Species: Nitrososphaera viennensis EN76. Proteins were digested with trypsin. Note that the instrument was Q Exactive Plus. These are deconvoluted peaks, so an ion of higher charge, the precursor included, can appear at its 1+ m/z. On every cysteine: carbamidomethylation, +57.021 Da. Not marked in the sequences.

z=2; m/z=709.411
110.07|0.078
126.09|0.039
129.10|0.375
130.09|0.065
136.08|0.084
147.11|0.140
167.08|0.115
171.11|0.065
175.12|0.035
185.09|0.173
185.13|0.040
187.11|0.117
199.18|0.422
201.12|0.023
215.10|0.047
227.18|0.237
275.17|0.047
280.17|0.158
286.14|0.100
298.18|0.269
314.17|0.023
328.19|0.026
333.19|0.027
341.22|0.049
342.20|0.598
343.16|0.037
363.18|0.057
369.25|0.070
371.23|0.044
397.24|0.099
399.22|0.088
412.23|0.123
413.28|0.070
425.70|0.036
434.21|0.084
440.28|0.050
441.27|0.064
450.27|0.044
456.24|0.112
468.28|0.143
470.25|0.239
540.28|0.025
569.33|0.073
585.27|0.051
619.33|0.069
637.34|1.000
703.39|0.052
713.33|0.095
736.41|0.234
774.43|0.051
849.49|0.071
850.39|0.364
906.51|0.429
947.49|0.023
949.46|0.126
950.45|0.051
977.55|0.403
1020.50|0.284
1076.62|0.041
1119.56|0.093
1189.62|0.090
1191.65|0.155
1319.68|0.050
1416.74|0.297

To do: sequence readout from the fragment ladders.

Precursor at m/z 709.411 and 2+, hence neutral mass 1416.807 Da.

y ions: C-terminus first, starting mass water plus a proton (19.018):
y1 147.11: +128.09 = K
y? 275.17: +128.06 = a mass that would fit Q, or A + G
y? 412.23: +137.06 = H
y? 540.28: +128.05 = a mass that would fit Q, or A + G
y? 637.34: +97.06 = P
y? 736.41: +99.07 = V
y? 849.49: +113.08 = L/I
y? 906.51: +57.02 = G
y? 977.55: +71.04 = A
y? 1076.62: +99.07 = V
y? 1191.65: +115.03 = D
From the last y ion to the intact peptide (MH+): 226.16 = perhaps L/I + L/I

b series, N-terminal end first, starting from the mass of a proton (1.007):
b2 227.18: +226.17 = perhaps L/I + L/I
b3 342.20: +115.02 = D
b4 441.27: +99.07 = V
b? 569.33: +128.06 = a mass that would fit Q, or A + G

These singly charged ions give only part of the sequence: <gap 226.17>DVAGLVP<gap 128.05>H<gap 128.06>K. L = Leu or Ile.

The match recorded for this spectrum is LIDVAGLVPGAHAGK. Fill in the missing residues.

LI accounts for the 226.17 gap (calc. 226.168).
GA accounts for the 128.05 gap (calc. 128.059).
AG accounts for the 128.06 gap (calc. 128.059).
Its calculated mass is 1416.809 Da, and the precursor gives 1416.807.

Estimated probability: 99%
What each peak is: 637.34 [y7+]; 342.20 [b3+]; 906.51 [y10+]; 199.18 [a2+]; 977.55 [y11+]; 129.10 [y1-H2O+]; 227.18 [b2+]; 736.41 [y8+]; 1191.65 [y13+]; 147.11 [y1+]; 412.23 [y4+]; 187.11 [y2-NH3+]; 286.14 [int. DVA]; 399.22 [int. IDVA]; 434.21 [int. PGAHA]; 110.07 [immonium H]; 569.33 [b6+]; 849.49 [y9+]; 130.09 [y1-NH3+]; 171.11 [int. VA]; 441.27 [b4+]; 363.18 [int. PGAH]; 341.22 [int. VAGL]; 215.10 [int. DV]; 275.17 [y3+]; 1076.62 [y12+]; 343.16 [int. DVAG]; 328.19 [int. IDV]; 540.28 [y6+]